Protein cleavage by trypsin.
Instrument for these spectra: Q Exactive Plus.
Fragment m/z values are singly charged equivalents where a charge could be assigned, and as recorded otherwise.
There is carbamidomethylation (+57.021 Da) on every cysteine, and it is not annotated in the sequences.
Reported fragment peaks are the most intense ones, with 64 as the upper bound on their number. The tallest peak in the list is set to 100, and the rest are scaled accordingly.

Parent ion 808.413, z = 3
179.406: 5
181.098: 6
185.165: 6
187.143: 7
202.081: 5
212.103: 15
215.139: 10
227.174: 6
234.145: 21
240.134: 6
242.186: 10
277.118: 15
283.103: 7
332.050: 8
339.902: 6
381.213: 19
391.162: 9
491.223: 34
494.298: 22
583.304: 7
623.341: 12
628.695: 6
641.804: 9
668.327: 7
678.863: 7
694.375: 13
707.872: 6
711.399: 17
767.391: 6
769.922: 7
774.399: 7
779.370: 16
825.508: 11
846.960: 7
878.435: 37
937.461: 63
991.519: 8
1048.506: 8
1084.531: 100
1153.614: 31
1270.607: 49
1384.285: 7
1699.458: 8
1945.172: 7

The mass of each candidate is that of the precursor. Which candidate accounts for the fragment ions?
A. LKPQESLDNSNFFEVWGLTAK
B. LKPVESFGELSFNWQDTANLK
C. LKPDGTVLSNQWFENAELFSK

Select C (LKPDGTVLSNQWFENAELFSK). Count the b and y ions that match: 1 for A, 1 for B and 11 for C.

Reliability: confident
Fragment ions: 202.081 [int. SN]; 234.145 [y(2)]; 242.186 [b(2)]; 277.118 [int. FE]; 381.213 [y(3)]; 391.162 [int. FEN]; 494.298 [y(4)]; 583.304 [int. PDGTVL]; 623.341 [y(5)]; 694.375 [y(6)]; 711.399 [b(7)]; 937.461 [y(8)]; 1084.531 [y(9)]; 1153.614 [b(11)]; 1270.607 [y(10)]